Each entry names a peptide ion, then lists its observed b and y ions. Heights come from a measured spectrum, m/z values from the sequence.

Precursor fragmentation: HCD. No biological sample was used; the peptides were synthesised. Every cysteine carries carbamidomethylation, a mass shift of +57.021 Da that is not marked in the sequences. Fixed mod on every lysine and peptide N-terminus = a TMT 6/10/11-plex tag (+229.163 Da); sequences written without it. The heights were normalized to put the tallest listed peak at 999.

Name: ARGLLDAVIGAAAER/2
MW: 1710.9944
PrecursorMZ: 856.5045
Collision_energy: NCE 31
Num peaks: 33
175.119 360 y1
301.207 40 b1
304.162 10 y2
375.199 20 y3
446.236 40 y4
457.308 110 b2
463.785 10 b7++
513.319 20 b8++
514.330 10 b3
517.273 20 y5
569.861 30 b9++
574.294 30 y6
598.372 70 b10++
627.414 10 b4
633.890 120 b11++
669.409 130 b12++
687.378 20 y7
704.927 50 b13++
706.404 10 y14++
740.498 30 b5
769.449 100 b14++
786.447 20 y8
855.525 739 b6
857.484 999 y9
926.562 40 b7
972.511 40 y10
1025.630 30 b8
1138.715 20 b9
1195.736 20 b10
1255.700 90 y13
1266.773 20 b11
1337.810 10 b12
1537.890 50 b14

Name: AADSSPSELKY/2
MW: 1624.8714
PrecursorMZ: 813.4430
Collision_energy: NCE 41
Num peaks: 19
301.207 390 b1
372.244 200 b2
487.271 999 b3
539.339 350 y2
574.303 340 b4
652.423 230 y3
661.335 380 b5
722.906 50 b10++
758.388 20 b6
781.466 70 y4
845.420 100 b7
868.498 50 y5
965.551 260 y6
974.463 270 b8
1052.583 50 y7
1087.547 90 b9
1139.615 110 y8
1254.641 30 y9
1325.679 40 y10

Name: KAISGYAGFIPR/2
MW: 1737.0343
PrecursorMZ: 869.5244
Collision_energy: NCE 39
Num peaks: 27
175.119 200 y1
272.172 360 y2
385.256 60 y3
532.324 40 y4
539.837 260 b6++
575.355 300 b7++
587.428 340 b1
589.346 60 y5
603.866 999 b8++
658.465 180 b2
660.383 60 y6
677.400 310 b9++
733.942 80 b10++
771.549 90 b3
823.446 30 y7
858.581 50 b4
880.468 60 y8
915.603 90 b5
967.500 110 y9
1078.666 90 b6
1080.584 100 y10
1149.703 70 b7
1151.621 180 y11
1206.725 160 b8
1353.793 110 b9
1466.877 30 b10
1563.930 50 b11